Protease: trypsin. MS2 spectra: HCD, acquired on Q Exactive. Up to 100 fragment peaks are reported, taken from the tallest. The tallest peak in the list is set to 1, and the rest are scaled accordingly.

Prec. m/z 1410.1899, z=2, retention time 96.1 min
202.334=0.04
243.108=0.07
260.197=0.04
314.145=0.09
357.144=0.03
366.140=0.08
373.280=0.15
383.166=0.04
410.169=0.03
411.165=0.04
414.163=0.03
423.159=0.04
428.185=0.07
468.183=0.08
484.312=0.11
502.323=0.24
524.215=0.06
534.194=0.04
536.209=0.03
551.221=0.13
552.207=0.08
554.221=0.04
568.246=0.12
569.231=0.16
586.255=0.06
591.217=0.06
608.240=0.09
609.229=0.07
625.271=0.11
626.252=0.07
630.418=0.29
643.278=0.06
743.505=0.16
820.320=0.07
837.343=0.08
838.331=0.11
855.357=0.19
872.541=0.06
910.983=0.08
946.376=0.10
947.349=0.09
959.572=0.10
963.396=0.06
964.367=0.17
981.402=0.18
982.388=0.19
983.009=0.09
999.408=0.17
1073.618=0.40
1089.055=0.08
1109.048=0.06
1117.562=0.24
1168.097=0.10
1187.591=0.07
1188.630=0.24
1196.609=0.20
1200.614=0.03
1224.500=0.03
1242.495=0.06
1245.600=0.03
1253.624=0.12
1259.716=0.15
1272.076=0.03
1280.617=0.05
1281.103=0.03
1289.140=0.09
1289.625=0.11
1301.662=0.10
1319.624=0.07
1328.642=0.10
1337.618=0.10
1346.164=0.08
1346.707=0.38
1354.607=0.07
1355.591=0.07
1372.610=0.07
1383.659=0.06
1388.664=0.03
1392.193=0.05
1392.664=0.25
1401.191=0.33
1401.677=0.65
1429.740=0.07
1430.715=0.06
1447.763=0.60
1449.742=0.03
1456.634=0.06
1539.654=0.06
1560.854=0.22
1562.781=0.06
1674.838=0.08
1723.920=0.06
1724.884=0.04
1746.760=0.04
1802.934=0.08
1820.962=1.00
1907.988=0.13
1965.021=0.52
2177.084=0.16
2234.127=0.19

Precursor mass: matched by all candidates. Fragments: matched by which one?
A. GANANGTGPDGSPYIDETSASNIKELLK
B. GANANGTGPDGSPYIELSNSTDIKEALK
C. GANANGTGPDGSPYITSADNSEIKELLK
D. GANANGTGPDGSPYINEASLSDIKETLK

C, sequence GANANGTGPDGSPYITSADNSEIKELLK. How many b and y ions does each candidate match? 31 for A, 27 for B, 37 for C and 27 for D.

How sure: very strong, 99%
Marked peaks: 1820.962 is y16 | 1401.677 is parent-NH3(2+) | 1447.763 is y13 | 1965.021 is y18 | 1073.618 is y9 | 1346.707 is y12 | 1401.191 is parent-H2O(2+) | 630.418 is y5 | 1188.630 is y10 | 1117.562 is y21(2+) | 502.323 is y4 | 1560.854 is y14 | 1196.609 is y23(2+) | 855.357 is b10 | 2234.127 is y21 | 982.388 is b12-NH3 | 981.402 is b12-H2O | 999.408 is b12 | 569.231 is b7-NH3 | 2177.084 is y20 | 743.505 is y6 | 373.280 is y3 | 1907.988 is y17 | 568.246 is b7-H2O | 1253.624 is y24(2+) | 838.331 is b10-NH3 | 625.271 is b8-H2O | 484.312 is y4-H2O | 1168.097 is y22(2+) | 1328.642 is b27-NH3(2+) | 959.572 is y8 | 983.009 is y18(2+) | 314.145 is b4 | 1289.140 is y25(2+) | 1802.934 is y16-H2O | 1346.164 is y26(2+) | 910.983 is y16(2+) | 837.343 is b10-H2O | 1089.055 is y20(2+) | 468.183 is b6-NH3 | 243.108 is b3 | 428.185 is b5 | 1355.591 is b15-NH3 | 1429.740 is y13-H2O | 1354.607 is b15-H2O | 1372.610 is b15 | 1187.591 is y23-H2O(2+) | 626.252 is b8-NH3 | 643.278 is b8 | 872.541 is y7 | 1430.715 is y13-NH3 | 1456.634 is b16-NH3 | 1109.048 is y21-NH3(2+) | 1723.920 is y15 | 586.255 is b7 | 1242.495 is b14-NH3 | 1280.617 is b26(2+) | 1746.760 is b19 | 260.197 is y2 | 411.165 is b5-NH3 | 1272.076 is b26-NH3(2+)